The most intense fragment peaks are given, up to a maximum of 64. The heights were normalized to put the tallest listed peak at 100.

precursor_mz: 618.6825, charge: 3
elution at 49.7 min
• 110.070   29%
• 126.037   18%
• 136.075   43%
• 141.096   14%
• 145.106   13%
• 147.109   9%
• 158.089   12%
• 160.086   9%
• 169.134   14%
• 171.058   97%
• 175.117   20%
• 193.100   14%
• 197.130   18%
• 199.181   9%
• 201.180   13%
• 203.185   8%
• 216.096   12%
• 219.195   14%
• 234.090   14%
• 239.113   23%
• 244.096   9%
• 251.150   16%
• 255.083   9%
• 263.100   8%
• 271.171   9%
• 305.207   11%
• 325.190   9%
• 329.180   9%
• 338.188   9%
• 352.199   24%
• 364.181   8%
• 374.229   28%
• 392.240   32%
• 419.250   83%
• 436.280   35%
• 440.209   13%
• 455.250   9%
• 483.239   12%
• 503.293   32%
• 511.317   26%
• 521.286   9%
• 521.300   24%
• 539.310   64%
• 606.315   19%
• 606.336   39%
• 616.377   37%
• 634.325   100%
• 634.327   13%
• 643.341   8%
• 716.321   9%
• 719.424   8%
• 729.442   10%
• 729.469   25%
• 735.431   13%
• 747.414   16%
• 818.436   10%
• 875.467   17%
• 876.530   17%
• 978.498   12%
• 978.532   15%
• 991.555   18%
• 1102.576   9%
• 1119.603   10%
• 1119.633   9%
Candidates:
#1 (+304.21)-SFPVQDFLLSQLR, probability 99%
Modifications: an iTRAQ 8-plex tag on the N-terminus
Formula: C79[13C]7H136N21[15N]O23
Calculated mass: 1853.0354 Da
Share of listed intensity explained: 27%
Backbone bonds with an ion: 9 of 12
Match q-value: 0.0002
Taxon: Mus musculus
Peak identities:
  175.117 y1
  329.180 int. LSQ
  392.240 b1
  503.293 y4
  511.317 a2
  521.300 b2-H2O
  539.310 b2
  616.377 y5
  729.469 y6
  735.431 b4
  876.530 y7
  978.532 b6
  991.555 y8
  1102.576 y9-NH3
  1119.603 y9

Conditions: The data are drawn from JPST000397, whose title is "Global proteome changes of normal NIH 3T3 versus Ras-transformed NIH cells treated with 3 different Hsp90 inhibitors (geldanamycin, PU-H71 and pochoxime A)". In terms of species, the sample is from Mus musculus. The sample: material: cultured fibroblast cells; time: 24 h treatment; medium: DMEM with 10% fetal bovine serum; mixed in run: normal NIH-3T3 and Ras-transformed NIH-3T3 cells treated with vehicle (DMSO), geldanamycin, PU-H71 or pochoxime A. The protease here was trypsin. The instrument used was TripleTOF 5600.